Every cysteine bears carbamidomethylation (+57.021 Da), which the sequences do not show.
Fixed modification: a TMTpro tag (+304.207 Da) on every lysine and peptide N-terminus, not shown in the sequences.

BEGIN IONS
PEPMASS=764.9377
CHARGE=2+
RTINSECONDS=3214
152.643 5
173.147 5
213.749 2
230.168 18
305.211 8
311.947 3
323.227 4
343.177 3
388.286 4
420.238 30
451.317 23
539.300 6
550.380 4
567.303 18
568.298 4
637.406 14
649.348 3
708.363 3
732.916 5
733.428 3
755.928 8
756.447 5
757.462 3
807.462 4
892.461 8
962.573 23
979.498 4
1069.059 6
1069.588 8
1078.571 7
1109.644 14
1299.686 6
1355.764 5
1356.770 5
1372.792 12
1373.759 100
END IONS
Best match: DFPVESVK
Confidence: 99%
Modified residues: only the fixed ones | Molecular formula: C58[13C]14H115N11[15N]4O20 | Precursor mass error: -12.1 ppm | Explained intensity: 42% | Bond coverage: 5 of 7 | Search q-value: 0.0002 | Precursor neutral mass: 1527.861 Da | Order not shown by the fragments: P3-E5
Peak labels:
y(1)	451.317
y(2)	550.380
y(3)	637.406
y(6)	962.573
y(7)	1109.644
b(1)	420.238
b(2)	567.303
b(5)	892.461
b(6)	979.498
b(7)	1078.571
parent-H2O^2+	755.928
tag ion	305.211

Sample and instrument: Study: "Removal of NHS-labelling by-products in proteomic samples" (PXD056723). Species listed for the study: Homo sapiens and Bos taurus. Sample conditions: strain: Expi293; material: cell line tryptic peptides; treatment: Tris quench. The proteins underwent trypsin digestion. Acquired on Orbitrap Ascend with HCD.